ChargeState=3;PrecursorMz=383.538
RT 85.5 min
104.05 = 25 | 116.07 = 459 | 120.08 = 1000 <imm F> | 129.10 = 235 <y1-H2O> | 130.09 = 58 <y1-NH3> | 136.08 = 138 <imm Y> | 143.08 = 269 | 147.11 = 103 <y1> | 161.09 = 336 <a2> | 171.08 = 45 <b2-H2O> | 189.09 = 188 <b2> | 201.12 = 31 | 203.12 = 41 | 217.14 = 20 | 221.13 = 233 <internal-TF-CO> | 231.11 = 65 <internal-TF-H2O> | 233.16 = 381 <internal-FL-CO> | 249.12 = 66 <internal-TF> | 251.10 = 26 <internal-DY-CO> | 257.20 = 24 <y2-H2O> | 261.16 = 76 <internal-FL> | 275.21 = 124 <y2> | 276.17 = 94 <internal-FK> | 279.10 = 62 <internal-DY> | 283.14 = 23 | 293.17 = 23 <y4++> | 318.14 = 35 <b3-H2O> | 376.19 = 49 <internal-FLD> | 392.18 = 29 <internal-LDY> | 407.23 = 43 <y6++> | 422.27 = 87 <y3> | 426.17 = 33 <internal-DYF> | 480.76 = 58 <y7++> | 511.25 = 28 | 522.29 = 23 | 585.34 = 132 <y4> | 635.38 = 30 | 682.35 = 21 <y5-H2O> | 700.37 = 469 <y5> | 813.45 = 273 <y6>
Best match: STFLDYFKK (confidence 99%)
Modified residues: none
Formula: C56H81N11O15
Calculated monoisotopic mass: 1147.5914 Da
Matched intensity: 83%
Cleavages seen: 7 of 8
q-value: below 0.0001
Stretches of unproven order: S1-T2

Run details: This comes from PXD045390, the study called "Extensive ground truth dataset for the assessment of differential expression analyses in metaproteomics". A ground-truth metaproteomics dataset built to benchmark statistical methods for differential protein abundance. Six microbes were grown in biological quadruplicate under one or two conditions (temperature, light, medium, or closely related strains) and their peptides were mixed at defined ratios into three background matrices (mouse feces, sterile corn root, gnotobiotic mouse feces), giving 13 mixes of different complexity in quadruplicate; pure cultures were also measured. Proteolysis: trypsin. The mass spectrometer used was Orbitrap Exploris 480, with HCD as the fragmentation method.